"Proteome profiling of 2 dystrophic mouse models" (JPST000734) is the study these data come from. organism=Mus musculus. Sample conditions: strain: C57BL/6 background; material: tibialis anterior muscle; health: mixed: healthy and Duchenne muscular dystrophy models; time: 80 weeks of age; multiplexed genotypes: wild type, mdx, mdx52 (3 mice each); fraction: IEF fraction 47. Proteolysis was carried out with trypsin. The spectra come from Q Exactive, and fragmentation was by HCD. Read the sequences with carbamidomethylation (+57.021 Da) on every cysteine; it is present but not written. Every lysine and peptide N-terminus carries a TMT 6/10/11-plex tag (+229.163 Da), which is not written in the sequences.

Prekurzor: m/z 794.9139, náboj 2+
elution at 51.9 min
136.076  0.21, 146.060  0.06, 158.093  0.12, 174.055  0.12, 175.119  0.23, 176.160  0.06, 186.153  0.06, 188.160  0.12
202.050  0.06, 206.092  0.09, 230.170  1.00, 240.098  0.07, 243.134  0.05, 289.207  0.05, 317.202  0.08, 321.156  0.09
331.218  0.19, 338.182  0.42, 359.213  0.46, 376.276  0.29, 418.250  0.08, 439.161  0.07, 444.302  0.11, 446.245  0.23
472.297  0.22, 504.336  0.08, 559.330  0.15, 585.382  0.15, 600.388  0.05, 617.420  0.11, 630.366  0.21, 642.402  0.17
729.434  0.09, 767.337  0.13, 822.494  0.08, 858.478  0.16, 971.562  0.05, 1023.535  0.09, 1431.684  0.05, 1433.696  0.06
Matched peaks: y(1) +R at 175.12 | y(2) +Y at 338.18 | b(1) +E at 359.21 | b(2) +I at 472.30 | b(3) +L at 585.38 | b(4) +G at 642.40 | b(6) +YW(+31.99) at 1023.54 | y(1)-NH3 at 158.09 | y(2)-NH3 at 321.16 | y(5)-NH3 at 767.34 | a(1) at 331.22 | a(2) at 444.30 | internal GYW(+31.99) at 439.16 | immonium Y at 136.08 | cleaved tag at 230.17
Shortlist:
  EILGYW(+31.99)VEYR | 90%
Modifications: dioxidation on W6
Chemical formula: C72[13C]4H110N15[15N]O21
Theoretical neutral mass: 1587.8136 Da
Explained intensity: 59%
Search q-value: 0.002
Species: Mus musculus
Precursor neutral mass: 1587.813 Da